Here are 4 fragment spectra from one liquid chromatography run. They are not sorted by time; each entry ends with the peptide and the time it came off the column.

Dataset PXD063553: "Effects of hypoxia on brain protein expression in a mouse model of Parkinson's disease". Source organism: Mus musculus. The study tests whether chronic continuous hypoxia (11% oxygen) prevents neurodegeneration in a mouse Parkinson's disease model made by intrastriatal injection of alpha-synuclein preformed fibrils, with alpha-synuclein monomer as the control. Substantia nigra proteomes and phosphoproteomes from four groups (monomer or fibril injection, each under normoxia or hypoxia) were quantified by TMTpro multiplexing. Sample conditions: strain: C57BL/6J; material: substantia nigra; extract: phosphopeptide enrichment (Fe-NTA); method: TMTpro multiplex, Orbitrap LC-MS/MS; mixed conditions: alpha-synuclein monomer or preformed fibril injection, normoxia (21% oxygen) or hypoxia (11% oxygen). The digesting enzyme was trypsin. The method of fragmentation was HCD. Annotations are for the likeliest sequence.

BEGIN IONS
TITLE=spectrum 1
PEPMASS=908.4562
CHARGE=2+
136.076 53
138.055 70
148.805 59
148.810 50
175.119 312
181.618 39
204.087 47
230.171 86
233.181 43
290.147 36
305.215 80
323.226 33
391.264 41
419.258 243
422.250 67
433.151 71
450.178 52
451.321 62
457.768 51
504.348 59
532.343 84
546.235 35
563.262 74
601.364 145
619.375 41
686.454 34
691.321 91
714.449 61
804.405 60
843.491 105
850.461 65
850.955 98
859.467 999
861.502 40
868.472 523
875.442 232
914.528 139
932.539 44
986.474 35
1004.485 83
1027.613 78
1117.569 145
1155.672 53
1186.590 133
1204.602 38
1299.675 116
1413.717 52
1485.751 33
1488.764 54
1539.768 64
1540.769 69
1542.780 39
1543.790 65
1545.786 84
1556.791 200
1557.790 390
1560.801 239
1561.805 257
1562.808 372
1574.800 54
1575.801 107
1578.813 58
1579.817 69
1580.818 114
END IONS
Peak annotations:
y1	175.119
y2	290.147
cleaved tag	305.215
a1	391.264
b1	419.258
y3-NH3	433.151
y3	450.178
a2	504.348
b2	532.343
y4-NH3	546.235
y4	563.262
b3-H3PO4	601.364
y5	691.321
b4-H3PO4	714.449
y6	804.405
b5-H3PO4	843.491
prec-H3PO4++	859.467
y7	875.442
b6-H3PO4	914.528
y8-H2O	986.474
y8	1004.485
b7-H3PO4	1027.613
y9	1117.569
b8-H3PO4	1155.672
y10-H3PO4	1186.590
y11-H3PO4	1299.675
Leading candidate: (tmtpro)-NLS(ph)LEAIQLC(cam)DR, probability 0.99
Recorded at 69.2 min

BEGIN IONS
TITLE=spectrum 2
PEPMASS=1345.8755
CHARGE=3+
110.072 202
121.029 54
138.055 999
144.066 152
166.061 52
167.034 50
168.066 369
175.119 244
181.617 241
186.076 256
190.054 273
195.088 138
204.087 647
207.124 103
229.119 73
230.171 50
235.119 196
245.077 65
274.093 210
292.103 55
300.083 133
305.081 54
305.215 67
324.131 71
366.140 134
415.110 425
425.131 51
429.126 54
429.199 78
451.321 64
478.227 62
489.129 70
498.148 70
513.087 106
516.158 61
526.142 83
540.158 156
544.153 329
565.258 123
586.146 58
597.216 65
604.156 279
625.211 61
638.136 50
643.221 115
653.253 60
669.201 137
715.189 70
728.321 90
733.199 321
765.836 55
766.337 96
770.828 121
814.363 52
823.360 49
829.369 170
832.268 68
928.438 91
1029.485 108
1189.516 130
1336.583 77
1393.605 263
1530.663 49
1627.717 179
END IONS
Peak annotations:
imm. H	110.072
y1	175.119
b1	190.054
b2	305.081
internal-EGH	324.131
internal-VEEA	429.199
y4	478.227
b4-H3PO4	489.129
internal-DS(ph)DD	513.087
y5	565.258
b5-H3PO4	604.156
b5-CH4SO	638.136
y6	728.321
b6-H3PO4	733.199
y13++	765.836
y13++ isotope	766.337
y14++	814.363
y7	829.369
b7-H3PO4	832.268
y8	928.438
y9	1029.485
y10	1189.516
y11	1336.583
y12	1393.605
y13	1530.663
y14	1627.717
Leading candidate: (ac)-M(ox)DS(ph)DDEVVEEAVEGHLDDDGLPHGFC(cam)TVTYSSTDR, probability 0.99
Recorded at 83.0 min

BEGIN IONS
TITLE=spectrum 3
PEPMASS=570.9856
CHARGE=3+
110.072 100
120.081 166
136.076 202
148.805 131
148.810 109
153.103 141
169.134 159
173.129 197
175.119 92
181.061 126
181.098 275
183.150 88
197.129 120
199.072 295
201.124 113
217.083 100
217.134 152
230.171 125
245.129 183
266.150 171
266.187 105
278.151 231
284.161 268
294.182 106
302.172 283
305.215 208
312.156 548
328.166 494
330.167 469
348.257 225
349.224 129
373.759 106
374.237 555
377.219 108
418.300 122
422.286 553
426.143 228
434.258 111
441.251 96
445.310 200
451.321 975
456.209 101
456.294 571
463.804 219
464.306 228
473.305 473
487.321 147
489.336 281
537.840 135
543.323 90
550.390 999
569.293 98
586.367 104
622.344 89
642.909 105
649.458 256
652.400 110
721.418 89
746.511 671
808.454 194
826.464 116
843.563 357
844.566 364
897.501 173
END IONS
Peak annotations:
imm. F	120.081
b2-H2O	199.072
b2	217.083
internal-PPV	294.182
a3	302.172
cleaved tag	305.215
b3-H2O	312.156
b3	330.167
y4++	373.759
y5++	422.286
internal-PFT(ph)	426.143
y1	451.321
y6-H3PO4++	463.804
y6-H3PO4++ isotope	464.306
y2	550.390
y3	649.458
y4	746.511
y5	843.563
y5 isotope	844.566
Leading candidate: (ac)-SSILPFT(ph)PPVVK(tmtpro), probability 0.99
Recorded at 100.3 min

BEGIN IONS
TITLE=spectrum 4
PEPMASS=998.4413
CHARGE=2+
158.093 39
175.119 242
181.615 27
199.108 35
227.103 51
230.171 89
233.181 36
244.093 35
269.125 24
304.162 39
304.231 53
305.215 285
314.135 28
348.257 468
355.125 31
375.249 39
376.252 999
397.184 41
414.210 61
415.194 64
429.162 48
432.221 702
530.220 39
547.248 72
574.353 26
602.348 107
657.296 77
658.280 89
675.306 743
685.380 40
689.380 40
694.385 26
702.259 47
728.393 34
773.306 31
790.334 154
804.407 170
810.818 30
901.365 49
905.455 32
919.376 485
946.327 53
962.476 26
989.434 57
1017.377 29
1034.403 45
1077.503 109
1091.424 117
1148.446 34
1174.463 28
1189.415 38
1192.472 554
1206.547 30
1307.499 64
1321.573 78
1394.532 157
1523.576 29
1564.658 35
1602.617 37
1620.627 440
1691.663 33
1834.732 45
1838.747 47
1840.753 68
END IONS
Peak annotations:
y1-NH3	158.093
y1	175.119
internal-PE-CO	199.108
internal-PE	227.103
internal-DQ	244.093
y2	304.162
cleaved tag	305.215
internal-PES	314.135
a1	348.257
b1	376.252
y3-H2O	414.210
y3-NH3	415.194
internal-PESD	429.162
y3	432.221
y4-NH3	530.220
y4	547.248
a3	574.353
b3	602.348
y5-H2O	657.296
y5-NH3	658.280
y5	675.306
b4	689.380
y6-NH3	773.306
y6	790.334
b5	804.407
y14++	810.818
y7-H2O	901.365
b6	905.455
y7	919.376
b7	962.476
prec-H2O++	989.434
y8-NH3	1017.377
y8	1034.403
b8	1077.503
y9	1091.424
y10-H2O	1174.463
y10	1192.472
b9	1206.547
y11	1307.499
b10	1321.573
y12	1394.532
y13	1523.576
b12	1564.658
y14-H2O	1602.617
y14	1620.627
Leading candidate: (tmtpro)-APESDTGDEDQDQER, probability 0.99
Recorded at 9.0 min